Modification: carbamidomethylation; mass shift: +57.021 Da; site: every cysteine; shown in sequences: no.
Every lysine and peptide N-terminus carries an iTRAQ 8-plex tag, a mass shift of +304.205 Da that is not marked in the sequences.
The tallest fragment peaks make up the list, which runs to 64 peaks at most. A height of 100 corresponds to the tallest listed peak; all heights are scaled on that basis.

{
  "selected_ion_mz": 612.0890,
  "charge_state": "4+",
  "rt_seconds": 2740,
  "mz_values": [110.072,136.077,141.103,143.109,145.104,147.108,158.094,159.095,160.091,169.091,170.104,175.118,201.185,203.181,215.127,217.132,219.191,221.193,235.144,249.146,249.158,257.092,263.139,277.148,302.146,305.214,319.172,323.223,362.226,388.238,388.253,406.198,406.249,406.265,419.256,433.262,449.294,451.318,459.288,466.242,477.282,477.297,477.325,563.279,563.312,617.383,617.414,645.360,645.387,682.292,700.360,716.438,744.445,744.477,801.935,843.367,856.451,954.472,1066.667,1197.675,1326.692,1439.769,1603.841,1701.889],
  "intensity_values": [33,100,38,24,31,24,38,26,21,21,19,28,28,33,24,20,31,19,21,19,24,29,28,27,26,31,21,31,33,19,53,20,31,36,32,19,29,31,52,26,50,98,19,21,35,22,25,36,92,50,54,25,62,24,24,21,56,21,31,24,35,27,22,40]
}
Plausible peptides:
* TAPAVVYIEILDRHPFSGR, probability 99%
Modified residues: only the fixed ones | Chemical formula: C105[13C]7H177N30[15N]O30 | Monoisotopic mass: 2444.3483 Da | Mass error: -8.7 ppm | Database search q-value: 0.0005 | Source protein: Serine protease HTRA2, mitochondrial (Htra2, Q9JIY5) | Location: 157-175 | Protein's organism: Mus musculus | Observed mass: 2444.327 Da
Ions assigned:
Imm-Y: 136.077
b2: 477.297
b4: 645.387
b5: 744.445
y7: 856.451
y6: 700.360
b2-H2O: 459.288
y14: 1701.889
y1-NH3: 158.094
b1: 406.265
y11: 1326.692
Imm-H: 110.072
cleaved tag: 305.214
a2: 449.294
y1: 175.118
int. VY: 263.139
y12: 1439.769
y3-NH3: 302.146
y4: 466.242
y13 2+: 801.935
y3 2+: 160.091
int. VY-CO: 235.144
y3: 319.172
y8-NH3: 954.472
int. YIE: 406.198

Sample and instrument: The sample was prepared from Mus musculus. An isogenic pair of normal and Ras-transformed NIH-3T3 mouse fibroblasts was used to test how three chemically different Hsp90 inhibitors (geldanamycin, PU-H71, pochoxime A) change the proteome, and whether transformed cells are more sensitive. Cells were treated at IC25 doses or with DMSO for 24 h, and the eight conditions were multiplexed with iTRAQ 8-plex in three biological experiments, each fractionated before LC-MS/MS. Enzymatic digestion was performed using trypsin. Instrument | TripleTOF 5600.